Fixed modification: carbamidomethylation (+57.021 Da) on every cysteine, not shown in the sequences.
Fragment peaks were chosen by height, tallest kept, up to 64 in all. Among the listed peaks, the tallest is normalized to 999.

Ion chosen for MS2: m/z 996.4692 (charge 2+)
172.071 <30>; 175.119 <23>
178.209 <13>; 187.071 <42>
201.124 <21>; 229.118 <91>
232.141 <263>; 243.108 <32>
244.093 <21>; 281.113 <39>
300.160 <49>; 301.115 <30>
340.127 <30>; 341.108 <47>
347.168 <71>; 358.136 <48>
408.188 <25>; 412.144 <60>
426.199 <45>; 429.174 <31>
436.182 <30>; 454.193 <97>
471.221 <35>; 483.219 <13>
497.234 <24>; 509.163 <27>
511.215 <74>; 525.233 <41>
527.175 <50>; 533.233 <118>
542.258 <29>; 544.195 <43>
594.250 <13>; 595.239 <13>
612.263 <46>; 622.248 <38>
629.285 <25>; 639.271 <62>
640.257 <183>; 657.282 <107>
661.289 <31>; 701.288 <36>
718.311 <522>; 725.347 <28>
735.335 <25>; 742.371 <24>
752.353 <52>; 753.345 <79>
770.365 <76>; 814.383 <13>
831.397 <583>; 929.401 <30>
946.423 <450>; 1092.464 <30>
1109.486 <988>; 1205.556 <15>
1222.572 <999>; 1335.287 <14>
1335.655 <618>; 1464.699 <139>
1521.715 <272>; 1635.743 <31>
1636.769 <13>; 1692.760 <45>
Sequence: LDAGNGEIIYDIGQGEDGR (firm)
PTMs: none | Chemical formula: C83H130N24O33 | Precursor error: +0.3 ppm | Share of listed intensity explained: 89% | Measured neutral mass: 1990.924 Da | Residues the ladder does not order: L1-D2, G15-E16
What each peak is:
1222.572  y11
1109.486  y10
1335.655  y12
831.397  y8
718.311  y7
946.423  y9
1521.715  y14
232.141  y2
640.257  b7-NH3
1464.699  y13
533.233  y5
657.282  b7
454.193  b5-NH3
229.118  b2
753.345  b8-NH3
770.365  b8
511.215  b6-NH3
347.168  y3
639.271  b7-H2O
752.353  b8-H2O
300.160  b3
358.136  int. DAGN
187.071  int. DA
701.288  y7-NH3
471.221  b5
243.108  int. AGN
1635.743  y15
661.289  y6
1092.464  y10-NH3
301.115  int. NGE
172.071  int. GN
929.401  y9-NH3
629.285  a7
742.371  a8
175.119  y1
201.124  a2
244.093  int. DAG
1205.556  y11-NH3

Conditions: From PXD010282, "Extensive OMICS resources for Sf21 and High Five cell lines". The study's record names Spodoptera frugiperda and Trichoplusia ni. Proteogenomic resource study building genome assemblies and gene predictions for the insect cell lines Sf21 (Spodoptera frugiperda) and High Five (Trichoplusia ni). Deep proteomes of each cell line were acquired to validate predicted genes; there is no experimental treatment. The sample: strain: High Five; material: cells; extract: tryptic peptides, high pH reversed-phase prefractionated; method: MaxQuant Andromeda peak list, HCD FTMS. The proteins underwent trypsin digestion. The software merged each recognised isotope cluster into one peak at charge 1.